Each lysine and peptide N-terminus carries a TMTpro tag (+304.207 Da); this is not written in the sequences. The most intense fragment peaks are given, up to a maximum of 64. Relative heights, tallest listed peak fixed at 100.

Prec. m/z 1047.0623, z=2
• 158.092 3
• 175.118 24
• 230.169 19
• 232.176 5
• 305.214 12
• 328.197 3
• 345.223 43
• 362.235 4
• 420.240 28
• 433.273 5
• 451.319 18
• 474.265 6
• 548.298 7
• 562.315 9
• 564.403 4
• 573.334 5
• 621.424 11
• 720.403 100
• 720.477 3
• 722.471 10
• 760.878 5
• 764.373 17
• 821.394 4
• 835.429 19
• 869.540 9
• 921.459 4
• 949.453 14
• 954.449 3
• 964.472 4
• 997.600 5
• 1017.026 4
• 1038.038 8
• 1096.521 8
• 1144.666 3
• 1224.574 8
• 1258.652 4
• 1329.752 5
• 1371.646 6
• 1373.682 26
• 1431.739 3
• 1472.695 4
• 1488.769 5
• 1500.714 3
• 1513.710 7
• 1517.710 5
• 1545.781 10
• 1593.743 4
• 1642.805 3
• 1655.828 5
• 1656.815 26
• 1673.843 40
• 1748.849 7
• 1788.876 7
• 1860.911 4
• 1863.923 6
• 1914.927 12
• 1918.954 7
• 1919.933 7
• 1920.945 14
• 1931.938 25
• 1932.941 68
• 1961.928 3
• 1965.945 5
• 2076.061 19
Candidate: GAESDGQFQFTGIK (prob. 99%)
Elemental formula: C81[13C]14H147N19[15N]4O29
Monoisotopic mass: 2092.1086 Da
Intensity explained: 21%
Backbone bonds with an ion: 12 of 13
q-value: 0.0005
Source protein: ATP synthase F(0) complex subunit k, mitochondrial (Atp5mk, Q78IK2)
Protein positions: 3-16
Species: Mus musculus
Observed mass: 2092.110 Da
Peak labels:
- 305.214: intact tag
- 362.235: b_1
- 433.273: b_2
- 451.319: y_1
- 562.315: b_3
- 564.403: y_2
- 621.424: y_3
- 722.471: y_4
- 764.373: b_5
- 821.394: b_6
- 869.540: y_5
- 921.459: a_7
- 949.453: b_7
- 997.600: y_6
- 1096.521: b_8
- 1144.666: y_7
- 1224.574: b_9
- 1329.752: y_9
- 1371.646: b_10
- 1472.695: b_11
- 1642.805: b_13

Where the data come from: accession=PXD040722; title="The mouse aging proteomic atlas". The sample is from Mus musculus. Proteomic atlas of aging across eight mouse tissues (aorta, brain, heart, kidney, liver, lung, gastrocnemius muscle, abdominal skin) from male mice aged 6, 15, 24 and 30 months, with 4 biological replicates per age. Whole-tissue lysates and, for five tissues, a low-soluble protein-enriched fraction were analysed with TMT16plex labelling, so each multiplexed run combines all ages. Sample details: strain: C57BL/6J; genotype: wild type; mixed in run: ages 6, 15, 24 and 30 months. For digestion, trypsin was used. Recorded on Orbitrap Fusion Lumos.